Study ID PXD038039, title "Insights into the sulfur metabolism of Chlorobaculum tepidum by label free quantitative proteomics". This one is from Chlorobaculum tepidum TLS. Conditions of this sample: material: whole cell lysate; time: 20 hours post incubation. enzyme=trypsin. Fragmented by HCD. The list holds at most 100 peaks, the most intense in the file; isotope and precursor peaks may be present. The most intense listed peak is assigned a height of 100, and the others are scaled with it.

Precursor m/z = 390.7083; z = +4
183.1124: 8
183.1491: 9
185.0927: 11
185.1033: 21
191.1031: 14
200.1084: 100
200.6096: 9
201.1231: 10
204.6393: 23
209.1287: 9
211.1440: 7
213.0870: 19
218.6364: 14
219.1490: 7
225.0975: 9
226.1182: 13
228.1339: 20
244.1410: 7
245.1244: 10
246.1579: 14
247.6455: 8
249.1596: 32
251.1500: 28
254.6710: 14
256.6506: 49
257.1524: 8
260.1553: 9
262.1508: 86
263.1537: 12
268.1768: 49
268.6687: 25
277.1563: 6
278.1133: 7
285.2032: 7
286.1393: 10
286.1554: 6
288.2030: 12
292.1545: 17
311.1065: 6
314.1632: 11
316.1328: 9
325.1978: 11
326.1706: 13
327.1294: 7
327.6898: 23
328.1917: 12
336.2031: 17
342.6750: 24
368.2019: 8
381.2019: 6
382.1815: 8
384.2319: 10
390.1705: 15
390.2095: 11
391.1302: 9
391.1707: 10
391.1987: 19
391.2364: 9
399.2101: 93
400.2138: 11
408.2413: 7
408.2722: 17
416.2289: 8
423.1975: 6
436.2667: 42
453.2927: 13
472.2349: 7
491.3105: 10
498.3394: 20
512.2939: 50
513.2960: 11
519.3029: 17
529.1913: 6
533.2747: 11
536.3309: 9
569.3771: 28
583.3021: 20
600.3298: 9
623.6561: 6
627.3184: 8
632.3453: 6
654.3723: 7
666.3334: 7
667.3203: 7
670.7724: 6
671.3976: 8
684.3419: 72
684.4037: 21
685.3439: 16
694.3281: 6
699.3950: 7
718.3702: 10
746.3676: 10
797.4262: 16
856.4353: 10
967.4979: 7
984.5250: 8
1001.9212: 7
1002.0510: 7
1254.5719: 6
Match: KRPAM[Oxidation]YIGDIHSR
Probability: 0.99
Also possible: n/a
Modified residues: oxidation on M5
Calculated mass: 1558.8038 Da
Bond coverage: 9 of 12
Precursor neutral mass: 1558.804 Da
Order not fixed by the main ion series: K1-R2, P3-A4, S12-R13
Peaks accounted for:
  191.10 y_3-H2O++
  200.11 y_3++
  200.61 y_3++ isotope
  218.64 b_4-NH3++
  225.10 internal HS
  244.14 y_2-H2O
  245.12 y_2-NH3
  247.65 y_4-H2O++
  249.16 internal YI-CO
  251.15 internal IH
  256.65 y_4++
  257.15 y_4++ isotope
  262.15 y_2
  263.15 y_2 isotope
  268.18 b_2-NH3
  277.16 internal YI
  285.20 b_2
  286.14 internal IGD
  292.15 b_5-NH3++
  311.11 internal M[Oxidation]Y
  314.16 y_5++
  316.13 internal PAM[Oxidation]
  325.20 internal RPA
  342.68 y_6++
  381.20 y_3-H2O
  382.18 y_3-NH3
  399.21 y_3
  400.21 y_3 isotope
  423.20 internal GDIH
  436.27 b_4-NH3
  453.29 b_4
  472.23 y_8-NH3++
  512.29 y_4
  513.30 y_4 isotope
  536.33 b_5-CH4SO
  583.30 b_5-NH3
  600.33 b_5
  627.32 y_5
  666.33 y_6-H2O
  667.32 y_6-NH3
  684.34 y_6
  685.34 y_6 isotope
  699.40 b_6-CH4SO
  746.37 b_6-NH3
  797.43 y_7
  984.53 b_9-CH4SO